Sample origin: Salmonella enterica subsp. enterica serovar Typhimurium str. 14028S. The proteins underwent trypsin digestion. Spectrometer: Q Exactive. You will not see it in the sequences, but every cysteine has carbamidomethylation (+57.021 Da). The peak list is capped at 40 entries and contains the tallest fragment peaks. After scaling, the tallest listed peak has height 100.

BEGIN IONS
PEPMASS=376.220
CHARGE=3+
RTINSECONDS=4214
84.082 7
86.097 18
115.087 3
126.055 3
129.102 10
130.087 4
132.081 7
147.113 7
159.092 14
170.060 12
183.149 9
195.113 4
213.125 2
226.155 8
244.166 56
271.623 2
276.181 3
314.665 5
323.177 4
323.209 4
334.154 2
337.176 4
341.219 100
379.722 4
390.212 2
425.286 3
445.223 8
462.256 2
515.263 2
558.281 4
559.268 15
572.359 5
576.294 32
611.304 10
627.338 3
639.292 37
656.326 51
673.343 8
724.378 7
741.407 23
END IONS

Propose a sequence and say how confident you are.
WFKNPIPPK
Match confidence: 99%

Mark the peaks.
y3 (341.219) | y2 (244.166) | b5-NH3 (656.326) | b4 (576.294) | imm L/I (86.097) | b4-NH3 (559.268) | imm W (159.092) | y1-H2O (129.102) | b3-NH3 (445.223) | y2-H2O (226.155) | b5 (673.343) | y1 (147.113) | imm K-NH3 (84.082) | b5++ (337.176) | y1-NH3 (130.087) | internal PP (195.113) | b4-H2O (558.281) | y3-H2O (323.209) | y5++ (276.181) | internal FKN (390.212) | b2 (334.154) | b3 (462.256)

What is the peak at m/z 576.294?
The signal at m/z 576.294 corresponds to b4, namely the first 4 residues (WFKN), charge 1+.

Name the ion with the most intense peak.
The ion observed at m/z 341.219 is y3. It represents the last 3 residues (PPK), charge 1+.

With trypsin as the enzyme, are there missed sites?
The count is 1, after K3.

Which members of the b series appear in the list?
b2, b3, b4 and b5.